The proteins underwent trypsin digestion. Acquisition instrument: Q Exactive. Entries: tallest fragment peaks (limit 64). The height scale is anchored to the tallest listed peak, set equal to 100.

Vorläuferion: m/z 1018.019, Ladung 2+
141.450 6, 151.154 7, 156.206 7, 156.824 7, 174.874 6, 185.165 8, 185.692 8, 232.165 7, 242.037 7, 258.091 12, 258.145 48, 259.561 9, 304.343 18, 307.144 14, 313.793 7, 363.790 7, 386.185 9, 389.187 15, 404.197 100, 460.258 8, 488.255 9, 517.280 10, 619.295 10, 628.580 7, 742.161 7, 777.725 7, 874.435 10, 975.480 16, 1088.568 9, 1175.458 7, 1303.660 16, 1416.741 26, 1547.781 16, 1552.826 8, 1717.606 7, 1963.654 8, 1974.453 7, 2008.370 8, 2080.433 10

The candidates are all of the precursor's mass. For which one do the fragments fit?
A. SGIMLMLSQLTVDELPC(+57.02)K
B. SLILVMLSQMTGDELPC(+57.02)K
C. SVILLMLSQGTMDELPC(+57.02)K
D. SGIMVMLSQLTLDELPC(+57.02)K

Answer: D

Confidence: high
Assigned peaks: {"404.20": "y3", "258.15": "b3", "1416.74": "y12", "1547.78": "y13", "975.48": "y8", "1303.66": "y11", "389.19": "b4", "307.14": "y2", "258.09": "int. PC(+57.02)", "874.44": "y7", "517.28": "y4", "619.30": "b6", "488.26": "b5", "1088.57": "y9", "386.19": "y3-H2O", "460.26": "a5"}